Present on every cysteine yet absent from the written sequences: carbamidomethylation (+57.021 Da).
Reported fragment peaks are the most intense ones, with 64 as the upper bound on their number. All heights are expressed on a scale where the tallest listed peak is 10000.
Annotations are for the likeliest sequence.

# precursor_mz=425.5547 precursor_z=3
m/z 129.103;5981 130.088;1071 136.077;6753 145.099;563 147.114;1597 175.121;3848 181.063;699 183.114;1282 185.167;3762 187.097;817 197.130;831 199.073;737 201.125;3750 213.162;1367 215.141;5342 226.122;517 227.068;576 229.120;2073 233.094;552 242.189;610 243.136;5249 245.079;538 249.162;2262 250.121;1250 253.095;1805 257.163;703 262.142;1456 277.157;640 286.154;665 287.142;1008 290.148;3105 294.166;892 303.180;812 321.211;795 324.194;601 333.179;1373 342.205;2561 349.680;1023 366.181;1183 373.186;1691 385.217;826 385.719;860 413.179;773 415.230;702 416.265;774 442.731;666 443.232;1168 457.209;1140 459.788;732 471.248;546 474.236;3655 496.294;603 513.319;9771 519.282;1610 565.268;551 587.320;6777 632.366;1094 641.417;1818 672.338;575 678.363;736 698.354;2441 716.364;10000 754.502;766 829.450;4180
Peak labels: y1-H2O at 129.10; y1-NH3 at 130.09; imm Y at 136.08; y1 at 147.11; a2 at 250.12; y2 at 262.14; y3 at 333.18; b3-H2O at 373.19; y7^2 at 385.22; y8^2 at 442.73; y5 at 519.28; y6 at 632.37
First choice: NYLDHISVADK [0.99]
Formula: C56H87N15O19 | Theoretical neutral mass: 1273.6303 Da | Error: +9.4 ppm | Share of listed intensity explained: 20% | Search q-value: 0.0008 | Precursor neutral mass: 1273.642 Da

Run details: The proteins were cleaved with trypsin. Instrument = Orbitrap Fusion Lumos; fragmentation = HCD.